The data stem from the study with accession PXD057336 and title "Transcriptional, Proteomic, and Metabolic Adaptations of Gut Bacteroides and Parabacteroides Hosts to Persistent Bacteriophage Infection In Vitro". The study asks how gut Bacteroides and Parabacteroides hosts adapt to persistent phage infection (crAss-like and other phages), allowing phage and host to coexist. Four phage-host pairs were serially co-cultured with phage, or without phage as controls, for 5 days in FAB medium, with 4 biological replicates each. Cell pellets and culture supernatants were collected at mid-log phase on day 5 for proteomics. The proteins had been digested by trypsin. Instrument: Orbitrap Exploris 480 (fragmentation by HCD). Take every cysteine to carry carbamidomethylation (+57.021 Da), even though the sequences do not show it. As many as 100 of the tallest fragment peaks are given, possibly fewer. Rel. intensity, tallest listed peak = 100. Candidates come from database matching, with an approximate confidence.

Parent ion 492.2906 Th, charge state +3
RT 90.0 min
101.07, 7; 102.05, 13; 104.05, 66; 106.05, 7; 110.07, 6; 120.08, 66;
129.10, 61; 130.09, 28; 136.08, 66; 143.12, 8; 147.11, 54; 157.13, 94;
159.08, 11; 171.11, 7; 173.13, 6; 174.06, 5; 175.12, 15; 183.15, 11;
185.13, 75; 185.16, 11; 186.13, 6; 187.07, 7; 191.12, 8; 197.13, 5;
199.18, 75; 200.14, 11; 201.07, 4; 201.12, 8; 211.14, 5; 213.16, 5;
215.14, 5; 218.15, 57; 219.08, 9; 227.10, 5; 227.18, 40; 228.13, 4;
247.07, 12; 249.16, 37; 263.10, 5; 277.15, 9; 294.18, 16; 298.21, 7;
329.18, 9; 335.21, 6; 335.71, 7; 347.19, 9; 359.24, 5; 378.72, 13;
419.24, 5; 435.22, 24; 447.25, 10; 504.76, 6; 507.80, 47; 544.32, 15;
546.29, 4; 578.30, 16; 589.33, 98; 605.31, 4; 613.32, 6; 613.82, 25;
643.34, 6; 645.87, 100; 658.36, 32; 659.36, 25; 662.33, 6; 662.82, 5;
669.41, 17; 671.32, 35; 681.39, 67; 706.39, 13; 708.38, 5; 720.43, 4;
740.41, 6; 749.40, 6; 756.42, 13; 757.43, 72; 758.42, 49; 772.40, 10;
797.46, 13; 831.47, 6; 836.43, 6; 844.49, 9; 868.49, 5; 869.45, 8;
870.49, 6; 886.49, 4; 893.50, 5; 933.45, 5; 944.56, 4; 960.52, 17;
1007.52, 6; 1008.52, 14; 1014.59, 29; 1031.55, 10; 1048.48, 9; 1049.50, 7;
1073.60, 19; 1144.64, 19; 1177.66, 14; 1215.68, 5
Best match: LALYGIDRLIEAK
Probability: 0.99
Molecular formula: C68H115N17O19; Calculated mass: 1473.8555 Da; Cleavages seen: 8 of 12; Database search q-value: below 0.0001; Precursor neutral mass: 1473.850 Da; Residues the ladder does not order: G5-I6, D7-I10
What each peak is: 102.05 [imm E], 129.10 [y1-H2O], 130.09 [y1-NH3], 136.08 [imm Y], 147.11 [y1], 157.13 [a2], 185.13 [b2], 200.14 [y2-H2O], 201.12 [y2-NH3], 218.15 [y2], 298.21 [b3], 329.18 [y3-H2O], 347.19 [y3], 507.80 [y9++], 589.33 [y10++], 645.87 [y11++], 681.39 [y12++], 844.49 [y7], 1014.59 [y9], 1177.66 [y10]